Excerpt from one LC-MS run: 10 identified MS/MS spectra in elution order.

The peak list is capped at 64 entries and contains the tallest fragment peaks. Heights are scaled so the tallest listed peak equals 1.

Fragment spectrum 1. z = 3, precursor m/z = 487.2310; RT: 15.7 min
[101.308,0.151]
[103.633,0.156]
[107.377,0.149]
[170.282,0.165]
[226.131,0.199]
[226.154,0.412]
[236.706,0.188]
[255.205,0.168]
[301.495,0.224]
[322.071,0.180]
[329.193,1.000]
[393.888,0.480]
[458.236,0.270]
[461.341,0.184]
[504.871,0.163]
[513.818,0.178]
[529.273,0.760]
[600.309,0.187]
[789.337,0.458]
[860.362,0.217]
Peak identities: 329.193 y3; 458.236 y4; 529.273 y5; 600.309 y6; 789.337 b8
Top hit: KANSDSADAAAEPGR, 0.90
Theoretical neutral mass: 1458.6699 Da
Protein's organism: Streptomyces peucetius

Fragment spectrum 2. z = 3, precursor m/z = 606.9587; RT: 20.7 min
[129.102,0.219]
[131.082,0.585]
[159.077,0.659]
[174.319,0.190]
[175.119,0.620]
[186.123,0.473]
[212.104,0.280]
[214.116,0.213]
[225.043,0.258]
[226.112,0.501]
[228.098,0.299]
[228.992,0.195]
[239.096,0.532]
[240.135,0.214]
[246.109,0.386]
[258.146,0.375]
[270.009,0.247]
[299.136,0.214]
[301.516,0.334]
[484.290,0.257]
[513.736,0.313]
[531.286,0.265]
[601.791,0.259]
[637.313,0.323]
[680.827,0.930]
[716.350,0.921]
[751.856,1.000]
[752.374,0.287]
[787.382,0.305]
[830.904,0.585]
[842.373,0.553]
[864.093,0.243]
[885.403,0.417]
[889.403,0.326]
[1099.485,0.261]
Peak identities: 175.119 y1; 601.791 y11++; 637.313 y12++; 680.827 y13++; 716.350 y14++; 751.856 y15++; 787.382 y16++; 830.904 y17++; 159.077 b2; 246.109 b3; 885.403 y7-NH3; 228.098 b3-H2O; 299.136 b4-H2O; 131.082 a2; 240.135 internal AAP
Top hit: SASAAASAASAAPERESER, 0.90
Theoretical neutral mass: 1817.8504 Da

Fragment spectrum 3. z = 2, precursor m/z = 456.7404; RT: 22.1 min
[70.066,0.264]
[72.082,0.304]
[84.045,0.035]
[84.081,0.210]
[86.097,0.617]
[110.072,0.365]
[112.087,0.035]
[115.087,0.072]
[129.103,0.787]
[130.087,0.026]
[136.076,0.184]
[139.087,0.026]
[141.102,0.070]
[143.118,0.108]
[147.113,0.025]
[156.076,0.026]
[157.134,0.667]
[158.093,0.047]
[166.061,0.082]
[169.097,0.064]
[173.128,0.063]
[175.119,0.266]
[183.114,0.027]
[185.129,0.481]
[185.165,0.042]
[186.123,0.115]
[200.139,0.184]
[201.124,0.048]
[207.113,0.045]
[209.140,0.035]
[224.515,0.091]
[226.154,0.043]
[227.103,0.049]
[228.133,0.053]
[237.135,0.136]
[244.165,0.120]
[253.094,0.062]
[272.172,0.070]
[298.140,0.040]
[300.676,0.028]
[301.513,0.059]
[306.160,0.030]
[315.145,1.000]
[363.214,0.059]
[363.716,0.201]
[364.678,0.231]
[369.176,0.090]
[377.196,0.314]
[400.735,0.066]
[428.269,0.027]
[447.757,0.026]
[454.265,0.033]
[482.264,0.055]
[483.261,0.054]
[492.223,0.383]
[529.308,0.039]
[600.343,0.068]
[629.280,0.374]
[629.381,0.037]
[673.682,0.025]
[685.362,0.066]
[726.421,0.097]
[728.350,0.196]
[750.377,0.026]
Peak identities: 175.119 y1; 306.160 y2; 377.196 y3; 492.223 y4; 629.280 y5; 315.145 y5++; 728.350 y6; 364.678 y6++; 185.129 b2; 158.093 y1-NH3; 157.134 a2; 209.140 internal VH-CO; 237.135 internal VH; 253.094 internal HD; 72.082 Imm-V; 86.097 Imm-L/I; 110.072 Imm-H; 112.087 Imm-R-NH3
Top hit: ALVHDAMR, 0.99
Theoretical neutral mass: 911.4647 Da
Protein's organism: Streptomyces peucetius

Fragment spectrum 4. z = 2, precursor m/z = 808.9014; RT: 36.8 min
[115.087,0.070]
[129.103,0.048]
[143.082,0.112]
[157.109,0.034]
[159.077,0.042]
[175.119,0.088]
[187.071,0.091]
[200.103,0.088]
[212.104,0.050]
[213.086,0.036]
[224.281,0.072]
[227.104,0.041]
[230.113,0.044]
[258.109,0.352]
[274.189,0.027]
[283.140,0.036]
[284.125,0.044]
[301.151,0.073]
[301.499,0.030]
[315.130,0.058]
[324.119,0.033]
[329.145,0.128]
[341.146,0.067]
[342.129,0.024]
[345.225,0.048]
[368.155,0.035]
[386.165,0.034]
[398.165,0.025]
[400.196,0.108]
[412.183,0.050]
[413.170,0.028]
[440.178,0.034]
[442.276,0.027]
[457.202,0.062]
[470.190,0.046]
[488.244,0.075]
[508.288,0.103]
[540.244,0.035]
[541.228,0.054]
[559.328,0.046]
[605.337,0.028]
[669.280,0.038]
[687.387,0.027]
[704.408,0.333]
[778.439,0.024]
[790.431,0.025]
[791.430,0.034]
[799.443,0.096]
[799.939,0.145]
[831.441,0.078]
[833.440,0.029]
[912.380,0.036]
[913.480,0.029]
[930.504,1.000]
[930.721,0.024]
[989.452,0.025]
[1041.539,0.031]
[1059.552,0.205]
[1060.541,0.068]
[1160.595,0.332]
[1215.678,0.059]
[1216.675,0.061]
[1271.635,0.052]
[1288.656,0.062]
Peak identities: 274.189 y2; 345.225 y3; 508.288 y4; 704.408 y6; 930.504 y8; 1059.552 y9; 1160.595 y10; 1288.656 y11; 143.082 b2; 258.109 b3; 329.145 b4; 457.202 b5; 687.387 y6-NH3; 913.480 y8-NH3; 1041.539 y9-H2O; 1271.635 y11-NH3; 440.178 b5-NH3; 540.244 b6-H2O; 541.228 b6-NH3; 669.280 b7-H2O; 115.087 a2; 230.113 a3; 301.151 a4; 159.077 internal AD-CO; 187.071 internal AD; 200.103 internal AQ; 227.104 internal EP; 315.130 internal DAQ; 386.165 internal ADAQ
Top hit: AADAQTEPEPVYARV, 0.99
Theoretical neutral mass: 1615.7842 Da

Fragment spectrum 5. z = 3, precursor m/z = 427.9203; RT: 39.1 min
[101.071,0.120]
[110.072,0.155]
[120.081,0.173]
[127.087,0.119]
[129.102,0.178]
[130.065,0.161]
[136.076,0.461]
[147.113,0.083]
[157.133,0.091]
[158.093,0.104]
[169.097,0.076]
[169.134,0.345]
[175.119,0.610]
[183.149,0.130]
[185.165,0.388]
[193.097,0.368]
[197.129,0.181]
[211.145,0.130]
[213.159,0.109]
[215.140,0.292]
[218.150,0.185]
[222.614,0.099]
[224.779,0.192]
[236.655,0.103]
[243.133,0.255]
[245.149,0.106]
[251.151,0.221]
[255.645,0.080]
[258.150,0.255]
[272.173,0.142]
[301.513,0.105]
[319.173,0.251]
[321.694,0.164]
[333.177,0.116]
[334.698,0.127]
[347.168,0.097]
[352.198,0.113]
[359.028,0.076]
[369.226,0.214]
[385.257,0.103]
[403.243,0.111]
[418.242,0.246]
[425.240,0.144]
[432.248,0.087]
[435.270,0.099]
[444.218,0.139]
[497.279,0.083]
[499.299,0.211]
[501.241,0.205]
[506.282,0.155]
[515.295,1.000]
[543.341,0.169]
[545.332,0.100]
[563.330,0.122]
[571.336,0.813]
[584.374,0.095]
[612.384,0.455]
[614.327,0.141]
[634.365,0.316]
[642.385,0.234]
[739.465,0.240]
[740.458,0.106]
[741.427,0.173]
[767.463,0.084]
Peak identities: 175.119 y1; 319.173 y3; 418.242 y4; 515.295 y5; 258.150 y5++; 403.243 b3; 571.336 b5; 334.698 b6++; 767.463 b7; 158.093 y1-NH3; 497.279 y5-H2O; 543.341 a5; 739.465 a7; 120.081 Imm-F
Top hit: VRFPAPVPVGSR, 0.99
Theoretical neutral mass: 1280.7353 Da
Protein's organism: Streptomyces peucetius

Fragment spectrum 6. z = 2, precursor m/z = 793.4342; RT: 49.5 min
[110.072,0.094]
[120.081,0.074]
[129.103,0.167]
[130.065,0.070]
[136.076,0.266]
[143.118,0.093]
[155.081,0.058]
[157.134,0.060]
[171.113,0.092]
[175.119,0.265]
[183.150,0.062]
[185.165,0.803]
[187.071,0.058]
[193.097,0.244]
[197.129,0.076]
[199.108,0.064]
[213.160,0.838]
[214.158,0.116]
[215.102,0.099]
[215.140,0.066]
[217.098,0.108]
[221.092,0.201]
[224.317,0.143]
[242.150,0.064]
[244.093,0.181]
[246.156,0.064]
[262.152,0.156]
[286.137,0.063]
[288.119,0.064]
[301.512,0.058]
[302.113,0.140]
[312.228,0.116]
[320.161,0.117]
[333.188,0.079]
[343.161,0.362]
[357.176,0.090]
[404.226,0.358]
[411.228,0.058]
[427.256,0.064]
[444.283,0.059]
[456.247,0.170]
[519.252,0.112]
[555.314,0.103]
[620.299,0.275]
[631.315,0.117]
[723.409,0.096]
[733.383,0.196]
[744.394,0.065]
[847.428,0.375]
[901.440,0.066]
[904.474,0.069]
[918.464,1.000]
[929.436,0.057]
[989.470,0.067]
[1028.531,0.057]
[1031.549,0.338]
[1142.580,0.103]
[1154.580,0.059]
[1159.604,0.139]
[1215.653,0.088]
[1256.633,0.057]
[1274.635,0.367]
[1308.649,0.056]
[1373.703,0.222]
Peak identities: 175.119 y1; 246.156 y2; 333.188 y3; 404.226 y4; 519.252 y5; 620.299 y6; 733.383 y7; 847.428 y8; 918.464 y9; 1031.549 y10; 1159.604 y11; 1274.635 y12; 1373.703 y13; 213.160 b2; 312.228 b3; 427.256 b4; 555.314 b5; 901.440 y9-NH3; 1142.580 y11-NH3; 1256.633 y12-H2O; 185.165 a2; 187.071 internal DA; 197.129 internal LT-H2O; 215.102 internal VD; 215.140 internal LT; 242.150 internal QI; 244.093 internal DQ; 288.119 internal TDA; 343.161 internal VDQ; 357.176 internal DQI; 456.247 internal IVDQ
Top hit: VIVDQIANLTDASAR, 0.99
Theoretical neutral mass: 1584.8471 Da
Protein's organism: Streptomyces peucetius

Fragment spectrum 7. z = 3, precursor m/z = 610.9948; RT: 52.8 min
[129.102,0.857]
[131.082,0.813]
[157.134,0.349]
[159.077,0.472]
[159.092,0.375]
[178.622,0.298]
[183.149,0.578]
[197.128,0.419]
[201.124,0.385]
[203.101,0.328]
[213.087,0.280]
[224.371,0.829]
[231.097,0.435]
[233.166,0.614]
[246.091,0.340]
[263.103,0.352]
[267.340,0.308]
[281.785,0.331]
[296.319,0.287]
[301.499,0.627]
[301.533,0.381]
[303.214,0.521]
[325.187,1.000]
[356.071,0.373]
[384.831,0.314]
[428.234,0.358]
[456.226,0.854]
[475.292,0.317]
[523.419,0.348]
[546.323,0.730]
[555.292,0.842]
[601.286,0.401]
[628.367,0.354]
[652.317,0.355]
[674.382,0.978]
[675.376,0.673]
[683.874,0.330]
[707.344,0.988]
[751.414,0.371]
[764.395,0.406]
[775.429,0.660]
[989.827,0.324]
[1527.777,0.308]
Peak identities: 475.292 y5; 546.323 y6; 674.382 y8; 775.429 y9; 159.077 b2; 129.102 y1-H2O; 201.124 y2-NH3; 131.082 a2; 325.187 internal PLN; 456.226 internal PLNM; 555.292 internal PLNMV
Top hit: SAPLNMVITETGAASAVAK, 0.90
Theoretical neutral mass: 1829.9557 Da
Protein's organism: Streptomyces peucetius

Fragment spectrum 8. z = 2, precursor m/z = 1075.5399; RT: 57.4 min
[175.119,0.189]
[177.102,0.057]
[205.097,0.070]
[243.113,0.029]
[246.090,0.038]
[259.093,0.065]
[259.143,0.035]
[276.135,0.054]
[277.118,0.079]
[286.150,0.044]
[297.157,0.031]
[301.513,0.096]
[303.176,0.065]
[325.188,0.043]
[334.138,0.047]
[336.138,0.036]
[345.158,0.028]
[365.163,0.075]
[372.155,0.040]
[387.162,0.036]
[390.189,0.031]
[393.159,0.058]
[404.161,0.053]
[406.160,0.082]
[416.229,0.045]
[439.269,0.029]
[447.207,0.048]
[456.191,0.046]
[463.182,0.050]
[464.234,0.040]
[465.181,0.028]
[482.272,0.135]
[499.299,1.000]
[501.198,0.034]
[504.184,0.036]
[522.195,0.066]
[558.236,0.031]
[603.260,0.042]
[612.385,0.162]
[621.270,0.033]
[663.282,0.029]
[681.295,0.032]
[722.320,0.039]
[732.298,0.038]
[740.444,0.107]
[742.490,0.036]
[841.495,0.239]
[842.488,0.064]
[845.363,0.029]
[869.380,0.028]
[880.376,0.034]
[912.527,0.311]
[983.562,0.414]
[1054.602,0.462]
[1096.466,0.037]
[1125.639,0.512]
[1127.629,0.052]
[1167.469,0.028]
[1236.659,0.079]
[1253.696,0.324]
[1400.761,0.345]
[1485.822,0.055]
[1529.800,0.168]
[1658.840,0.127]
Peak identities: 175.119 y1; 303.176 y2; 499.299 y4; 612.385 y5; 740.444 y6; 841.495 y7; 912.527 y8; 983.562 y9; 1054.602 y10; 1125.639 y11; 1253.696 y12; 1400.761 y13; 1529.800 y14; 1658.840 y15; 345.158 b4; 621.270 b6; 1096.466 b10; 286.150 y2-NH3; 482.272 y4-NH3; 1236.659 y12-NH3; 603.260 b6-H2O; 732.298 b7-H2O; 177.102 internal GF-CO; 205.097 internal GF; 246.090 internal GMG; 259.093 internal EE; 276.135 internal FQ; 277.118 internal FE; 325.188 internal PVQ; 334.138 internal GFE; 336.138 internal MGF; 393.159 internal GMGF; 406.160 internal FEE; 463.182 internal GFEE; 465.181 internal MGFE
Top hit: VGMGFEEFQAAAATQIPVQR, 0.99
Theoretical neutral mass: 2149.0626 Da
Protein's organism: Streptomyces peucetius

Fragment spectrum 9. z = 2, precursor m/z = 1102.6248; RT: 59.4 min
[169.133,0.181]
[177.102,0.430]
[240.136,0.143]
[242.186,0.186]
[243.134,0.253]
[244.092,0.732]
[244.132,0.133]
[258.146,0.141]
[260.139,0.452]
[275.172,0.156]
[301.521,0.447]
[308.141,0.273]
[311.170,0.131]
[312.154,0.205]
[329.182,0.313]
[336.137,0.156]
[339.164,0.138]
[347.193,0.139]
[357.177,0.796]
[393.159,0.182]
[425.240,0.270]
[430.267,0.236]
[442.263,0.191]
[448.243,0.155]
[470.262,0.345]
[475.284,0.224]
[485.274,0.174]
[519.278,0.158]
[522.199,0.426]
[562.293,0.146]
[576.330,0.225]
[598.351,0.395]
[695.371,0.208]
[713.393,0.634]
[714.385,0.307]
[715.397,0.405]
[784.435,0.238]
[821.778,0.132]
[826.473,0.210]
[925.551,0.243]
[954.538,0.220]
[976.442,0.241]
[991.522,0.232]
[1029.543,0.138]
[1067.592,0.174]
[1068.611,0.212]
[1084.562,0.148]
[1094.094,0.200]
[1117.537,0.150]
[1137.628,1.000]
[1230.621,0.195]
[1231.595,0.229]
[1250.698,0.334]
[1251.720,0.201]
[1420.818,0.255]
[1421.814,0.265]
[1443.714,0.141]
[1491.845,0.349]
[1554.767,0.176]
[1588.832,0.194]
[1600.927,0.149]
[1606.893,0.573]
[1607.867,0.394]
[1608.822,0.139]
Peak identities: 275.172 y2; 475.284 y4; 576.330 y5; 826.473 y7; 925.551 y8; 1137.628 y10; 1250.698 y11; 1420.818 y13; 1606.893 y15; 244.092 b3; 357.177 b4; 470.262 b5; 598.351 b6; 713.393 b7; 784.435 b8; 954.538 b10; 1067.592 b11; 1491.845 b15; 258.146 y2-NH3; 339.164 b4-H2O; 695.371 b7-H2O; 329.182 a4; 1094.094 precursor-NH3++; 242.186 internal LK; 243.134 internal EL; 244.132 internal KD; 312.154 internal PDV; 425.240 internal LPDV; 1421.814 y13 M+1
Top hit: GGELLKDAGLLPDVLHTSLQK, 0.99
Theoretical neutral mass: 2203.2212 Da
Protein's organism: Streptomyces peucetius

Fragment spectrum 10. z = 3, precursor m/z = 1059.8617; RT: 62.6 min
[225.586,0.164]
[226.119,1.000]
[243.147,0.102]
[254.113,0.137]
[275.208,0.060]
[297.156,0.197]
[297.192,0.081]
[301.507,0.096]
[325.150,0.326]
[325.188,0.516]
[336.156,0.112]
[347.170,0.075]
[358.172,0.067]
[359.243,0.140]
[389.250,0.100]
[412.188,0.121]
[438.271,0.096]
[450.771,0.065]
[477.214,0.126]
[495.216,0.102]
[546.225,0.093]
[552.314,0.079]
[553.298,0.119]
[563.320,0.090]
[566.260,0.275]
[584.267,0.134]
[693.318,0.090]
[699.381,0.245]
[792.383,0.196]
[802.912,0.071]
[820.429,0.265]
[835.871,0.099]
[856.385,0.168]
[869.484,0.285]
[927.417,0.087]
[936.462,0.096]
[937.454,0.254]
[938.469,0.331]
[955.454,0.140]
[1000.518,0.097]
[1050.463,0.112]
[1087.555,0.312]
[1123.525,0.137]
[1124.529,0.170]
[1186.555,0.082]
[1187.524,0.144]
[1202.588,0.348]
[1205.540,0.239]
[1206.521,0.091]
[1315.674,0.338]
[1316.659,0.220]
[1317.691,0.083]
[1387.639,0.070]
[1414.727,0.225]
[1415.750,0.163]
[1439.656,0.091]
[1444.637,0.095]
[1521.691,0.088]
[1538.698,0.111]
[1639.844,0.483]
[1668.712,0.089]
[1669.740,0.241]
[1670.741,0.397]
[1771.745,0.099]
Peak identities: 275.208 y2; 389.250 y3; 552.314 y4; 699.381 y5; 869.484 y7; 1000.518 y8; 1087.555 y9; 1202.588 y10; 1315.674 y11; 1414.727 y12; 1639.844 y14; 820.429 y14++; 254.113 b3; 325.150 b4; 412.188 b5; 584.267 b7; 1205.540 b12; 1439.656 b14; 1538.698 b15; 495.216 b6-H2O; 566.260 b7-H2O; 1187.524 b12-H2O; 1521.691 b15-NH3; 226.119 a3; 297.156 a4; 243.147 internal NK; 325.188 internal VPQ; 336.156 internal TAY; 358.172 internal NDK; 438.271 internal PQVI; 553.298 internal PQVID
Top hit: [Gln->pyro-Glu]-QAAASTAYNDKTYAVPQVIDSMGIFYNKK, 0.99
Theoretical neutral mass: 3176.5489 Da

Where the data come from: The sample is from Streptomyces peucetius subsp. caesius. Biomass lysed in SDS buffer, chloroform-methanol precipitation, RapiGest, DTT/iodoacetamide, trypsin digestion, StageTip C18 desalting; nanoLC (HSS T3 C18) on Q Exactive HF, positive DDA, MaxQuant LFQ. The protease used was trypsin. Instrument: Q Exactive HF; fragmentation: HCD.